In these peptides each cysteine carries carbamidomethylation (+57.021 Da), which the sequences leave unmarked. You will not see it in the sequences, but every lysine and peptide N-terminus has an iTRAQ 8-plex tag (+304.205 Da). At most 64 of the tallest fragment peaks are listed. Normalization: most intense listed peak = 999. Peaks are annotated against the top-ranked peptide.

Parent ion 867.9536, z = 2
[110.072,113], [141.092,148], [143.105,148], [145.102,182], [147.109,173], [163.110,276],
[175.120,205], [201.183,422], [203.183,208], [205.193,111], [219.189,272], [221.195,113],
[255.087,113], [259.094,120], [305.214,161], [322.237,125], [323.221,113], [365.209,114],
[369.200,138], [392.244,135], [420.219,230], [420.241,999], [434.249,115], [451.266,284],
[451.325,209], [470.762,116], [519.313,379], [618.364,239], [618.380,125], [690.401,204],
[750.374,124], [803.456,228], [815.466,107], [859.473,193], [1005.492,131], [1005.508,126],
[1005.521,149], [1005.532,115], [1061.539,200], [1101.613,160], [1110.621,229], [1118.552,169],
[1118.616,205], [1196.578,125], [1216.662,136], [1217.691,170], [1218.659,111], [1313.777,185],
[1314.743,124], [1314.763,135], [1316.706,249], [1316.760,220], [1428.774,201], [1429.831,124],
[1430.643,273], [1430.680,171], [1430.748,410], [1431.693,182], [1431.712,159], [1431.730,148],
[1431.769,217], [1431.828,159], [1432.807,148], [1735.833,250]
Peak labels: 175.120 (y(1)) | 451.266 (y(3)) | 750.374 (y(6)) | 1196.578 (y(10)) | 392.244 (b(1)) | 305.214 (intact tag)
Sequence: SFGFNQSPDLYR - strong, 90%
Precursor error: +14.2 ppm | Intensity explained: 8% | Backbone bonds with an ion: 5 of 11 | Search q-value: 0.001 | Order not fixed by the main ion series: G3-Q6, S7-D9, L10-Y11

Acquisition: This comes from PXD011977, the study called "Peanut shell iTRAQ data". Organism(s): Arachis hypogaea. Recorded for this sample: run type: fraction series; material: shell; extract: high-pH reversed-phase peptide fraction; itraq channels: mixed treatment conditions. The peptides come from proteins digested with trypsin. MS/MS acquired on TripleTOF 5600.